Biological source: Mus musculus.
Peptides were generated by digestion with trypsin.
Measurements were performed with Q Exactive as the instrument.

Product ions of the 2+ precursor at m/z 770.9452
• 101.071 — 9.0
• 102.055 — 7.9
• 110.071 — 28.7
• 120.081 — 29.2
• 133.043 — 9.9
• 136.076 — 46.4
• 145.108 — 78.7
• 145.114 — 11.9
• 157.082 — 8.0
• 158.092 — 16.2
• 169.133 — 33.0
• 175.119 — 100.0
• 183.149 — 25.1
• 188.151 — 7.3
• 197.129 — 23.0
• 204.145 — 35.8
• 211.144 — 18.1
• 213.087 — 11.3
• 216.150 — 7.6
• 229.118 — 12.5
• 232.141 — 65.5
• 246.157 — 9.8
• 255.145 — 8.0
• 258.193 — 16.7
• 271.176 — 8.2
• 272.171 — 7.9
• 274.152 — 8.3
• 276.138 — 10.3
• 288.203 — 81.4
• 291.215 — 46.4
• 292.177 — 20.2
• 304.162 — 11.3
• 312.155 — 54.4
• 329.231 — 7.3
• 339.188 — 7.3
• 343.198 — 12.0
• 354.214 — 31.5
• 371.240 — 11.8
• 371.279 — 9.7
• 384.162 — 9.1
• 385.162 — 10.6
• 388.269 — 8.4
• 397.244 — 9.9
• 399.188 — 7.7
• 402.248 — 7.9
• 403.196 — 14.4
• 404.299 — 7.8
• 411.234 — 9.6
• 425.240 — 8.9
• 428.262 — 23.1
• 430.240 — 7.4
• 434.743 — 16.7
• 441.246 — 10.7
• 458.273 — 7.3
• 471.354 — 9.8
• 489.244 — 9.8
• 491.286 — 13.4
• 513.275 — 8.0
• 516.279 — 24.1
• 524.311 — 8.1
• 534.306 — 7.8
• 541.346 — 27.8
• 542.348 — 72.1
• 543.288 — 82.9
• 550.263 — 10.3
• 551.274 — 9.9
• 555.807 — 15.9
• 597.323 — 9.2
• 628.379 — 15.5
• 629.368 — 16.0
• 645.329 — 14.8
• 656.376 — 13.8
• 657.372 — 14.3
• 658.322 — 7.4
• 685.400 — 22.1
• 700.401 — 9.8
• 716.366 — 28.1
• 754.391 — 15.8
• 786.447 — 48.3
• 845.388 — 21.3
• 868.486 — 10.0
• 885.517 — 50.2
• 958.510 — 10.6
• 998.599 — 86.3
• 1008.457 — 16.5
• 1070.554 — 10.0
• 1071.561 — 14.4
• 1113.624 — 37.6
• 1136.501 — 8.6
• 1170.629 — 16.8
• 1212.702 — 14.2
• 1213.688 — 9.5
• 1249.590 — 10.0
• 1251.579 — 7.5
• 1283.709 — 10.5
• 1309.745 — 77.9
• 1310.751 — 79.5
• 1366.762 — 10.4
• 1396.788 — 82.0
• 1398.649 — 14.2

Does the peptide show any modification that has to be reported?
Yes, namely an iTRAQ 4-plex tag on the N-terminus.

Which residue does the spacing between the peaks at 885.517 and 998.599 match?
The gap comes to 113.082. The residue that fits is leucine or isoleucine (L/I), residue mass 113.084.

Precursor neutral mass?
The m/z less the proton mass (1.00728), all multiplied by 2, is 1539.876 Da.

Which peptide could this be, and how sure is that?
[+144.1021]-SPVDIVTGGISPVR
Posterior probability: 0.99

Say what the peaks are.
145.11: intact tag, 158.09: y1-NH3, 175.12: y1, 204.15: a1, 232.14: b1, 312.16: internal PVD, 343.20: y7++, 354.21: y3-NH3, 371.24: y3, 397.24: internal ISPV, 425.24: internal PVDI, 428.26: b3, 434.74: y9-NH3++, 441.25: y4-NH3, 458.27: y4, 491.29: y10-NH3++, 524.31: internal PVDIV, 543.29: b4, 628.38: y6, 656.38: b5, 685.40: y7, 786.45: y8, 868.49: y9-NH3, 885.52: y9, 998.60: y10, 1113.62: y11, 1212.70: y12, 1309.75: y13, 1310.75: y13 iso1, 1366.76: b13